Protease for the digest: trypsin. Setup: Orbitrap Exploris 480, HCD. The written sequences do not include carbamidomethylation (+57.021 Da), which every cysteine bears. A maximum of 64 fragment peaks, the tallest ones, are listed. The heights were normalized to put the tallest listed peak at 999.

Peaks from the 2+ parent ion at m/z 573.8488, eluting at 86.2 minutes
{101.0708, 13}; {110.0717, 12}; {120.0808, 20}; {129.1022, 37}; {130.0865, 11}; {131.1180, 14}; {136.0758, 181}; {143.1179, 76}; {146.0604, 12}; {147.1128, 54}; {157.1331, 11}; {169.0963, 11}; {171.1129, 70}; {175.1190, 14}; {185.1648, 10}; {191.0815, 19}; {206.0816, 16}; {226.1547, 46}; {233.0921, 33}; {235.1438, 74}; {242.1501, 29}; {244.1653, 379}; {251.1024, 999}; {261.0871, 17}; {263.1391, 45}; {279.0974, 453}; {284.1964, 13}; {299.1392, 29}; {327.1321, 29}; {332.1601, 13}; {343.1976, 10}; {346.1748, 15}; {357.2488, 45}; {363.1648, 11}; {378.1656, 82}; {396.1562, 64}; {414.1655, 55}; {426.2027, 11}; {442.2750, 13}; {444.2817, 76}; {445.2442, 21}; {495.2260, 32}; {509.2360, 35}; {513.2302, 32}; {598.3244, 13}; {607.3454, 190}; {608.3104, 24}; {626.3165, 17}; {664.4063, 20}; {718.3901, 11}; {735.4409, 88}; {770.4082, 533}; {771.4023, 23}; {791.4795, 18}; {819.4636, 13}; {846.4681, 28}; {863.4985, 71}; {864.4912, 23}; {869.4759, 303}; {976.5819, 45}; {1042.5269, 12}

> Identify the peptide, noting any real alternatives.
AVIQAYQLLK
P(correct): 0.99

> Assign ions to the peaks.
immonium Y 136.0758; y6 735.4409; a2 143.1179; y7 863.4985; b2 171.1129; y1 147.1128; y8 976.5819; y1-H2O 129.1022; y7-NH3 846.4681; y5 664.4063; immonium Q 101.0708; b3 284.1964; y1-NH3 130.0865; int. QAY 363.1648
Probably co-isolated: DYVYYSLPK (2+), giving y2 244.1653; b2 279.0974; y3 357.2488; b3 378.1656; y4 444.2817; y5 607.3454; y6 770.4082; y7 869.4759